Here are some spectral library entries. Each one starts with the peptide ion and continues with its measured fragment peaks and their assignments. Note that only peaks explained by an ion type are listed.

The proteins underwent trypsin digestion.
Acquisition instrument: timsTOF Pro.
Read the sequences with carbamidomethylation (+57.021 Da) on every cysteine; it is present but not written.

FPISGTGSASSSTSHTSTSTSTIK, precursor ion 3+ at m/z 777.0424
358.211, 1.35 (b3)
636.352, 1.17 (y6)
791.881, 1.32 (y16^2+)
824.432, 2.01 (y8)
914.430, 2.04 (y19^2+)
925.482, 3.17 (y9)
1062.540, 3.45 (y10)
1149.571, 1.36 (y11)
1404.636, 2.30 (b15)
1505.679, 2.03 (b16)
1511.711, 1.86 (y15)
1669.782, 1.42 (y17)
1726.803, 4.69 (y18)
1884.876, 7.45 (y20)
1953.894, 3.75 (y21-H2O)
1971.905, 19.67 (y21)
2051.907, 1.57 (b22-H2O)
2066.969, 2.17 (y22-H2O)
2084.988, 13.50 (y22)
2164.035, 4.71 (y23-H2O)
2182.041, 24.38 (y23)
2329.110, 100.00 (precursor)
Confidence: 0.99